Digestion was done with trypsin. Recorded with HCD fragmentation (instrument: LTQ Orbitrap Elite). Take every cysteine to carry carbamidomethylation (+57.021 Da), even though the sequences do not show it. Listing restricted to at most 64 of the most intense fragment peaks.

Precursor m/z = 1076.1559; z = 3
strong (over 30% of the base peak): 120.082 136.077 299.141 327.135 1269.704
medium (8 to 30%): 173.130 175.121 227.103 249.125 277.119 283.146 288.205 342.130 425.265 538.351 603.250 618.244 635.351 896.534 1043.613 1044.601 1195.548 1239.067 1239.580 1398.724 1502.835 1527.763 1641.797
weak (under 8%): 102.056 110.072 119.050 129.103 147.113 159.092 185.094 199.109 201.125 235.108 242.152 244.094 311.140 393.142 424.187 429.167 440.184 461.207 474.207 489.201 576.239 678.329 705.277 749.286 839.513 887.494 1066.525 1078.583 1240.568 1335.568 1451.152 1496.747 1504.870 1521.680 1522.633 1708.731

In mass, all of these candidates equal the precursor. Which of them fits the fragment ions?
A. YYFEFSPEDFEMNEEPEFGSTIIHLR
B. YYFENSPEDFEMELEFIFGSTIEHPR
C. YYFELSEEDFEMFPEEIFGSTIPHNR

A, sequence YYFEFSPEDFEMNEEPEFGSTIIHLR.

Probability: 99%
Peaks accounted for:
102.056 → immonium E
110.072 → immonium H
120.082 → immonium F
136.077 → immonium Y
175.121 → y1
185.094 → int SP
199.109 → int PE-CO
227.103 → int PE
235.108 → int FS
244.094 → int NE
249.125 → int FE-CO
277.119 → int FE
283.146 → int YF-CO
288.205 → y2
299.141 → a2
311.140 → int YF
327.135 → b2
342.130 → int PED
424.187 → int FEF
425.265 → y3
440.184 → int YFE
461.207 → int EFSP
474.207 → b3
489.201 → int PEDF
538.351 → y4
603.250 → b4
618.244 → int PEDFE
635.351 → y11++
749.286 → int PEDFEM
839.513 → y7
896.534 → y8
1043.613 → y9
1195.548 → y20++
1239.067 → y21++
1269.704 → y11
1398.724 → y12
1527.763 → y13
1641.797 → y14